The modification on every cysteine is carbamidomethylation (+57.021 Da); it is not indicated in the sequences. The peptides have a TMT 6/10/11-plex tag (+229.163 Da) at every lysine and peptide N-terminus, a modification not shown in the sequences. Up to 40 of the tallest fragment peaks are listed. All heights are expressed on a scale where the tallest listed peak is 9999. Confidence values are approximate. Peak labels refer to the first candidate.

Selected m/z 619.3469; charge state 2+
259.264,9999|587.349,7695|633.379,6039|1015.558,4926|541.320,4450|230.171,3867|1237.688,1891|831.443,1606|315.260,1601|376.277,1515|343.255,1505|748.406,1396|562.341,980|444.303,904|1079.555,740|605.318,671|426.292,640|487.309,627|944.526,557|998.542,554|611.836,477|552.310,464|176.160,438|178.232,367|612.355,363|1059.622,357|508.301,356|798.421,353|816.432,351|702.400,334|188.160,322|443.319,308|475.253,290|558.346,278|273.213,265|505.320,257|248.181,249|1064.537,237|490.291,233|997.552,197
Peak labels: 230.171 intact tag, 315.260 a1, 343.255 b1, 376.277 y1, 426.292 b2-CH4SO, 487.309 y2-H2O, 490.291 b2, 505.320 y2, 541.320 b3-CH4SO, 562.341 y3, 587.349 precursor-CH4SO 2+, 605.318 b3, 612.355 b4-CH4SO, 633.379 y4, 748.406 y5, 798.421 b6-CH4SO, 831.443 y6-CH4SO, 1237.688 precursor
Candidate: LM(ox)N(deam)AGEK (prob. 99%)
Elemental formula: C47[13C]8H94N10[15N]2O17S; Calculated monoisotopic mass: 1236.6790 Da; Mass error: +0.2 ppm; Intensity explained: 61%; Cleavages seen: 6 of 6; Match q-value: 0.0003; Protein: General stress protein 26 (ydaG, P80238); Position in protein: 127-133; Protein's organism: Bacillus subtilis; Neutral mass: 1236.679 Da; Residues whose order the peaks leave open: none

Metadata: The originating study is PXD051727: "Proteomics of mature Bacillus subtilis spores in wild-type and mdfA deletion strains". The sample under study is from Bacillus subtilis PY79. Recorded for this sample: strain: PY79; material: mature spores; extract: high pH reversed-phase peptide fraction; fraction: 2. Proteolytic enzyme: trypsin. Recorded on Orbitrap Fusion.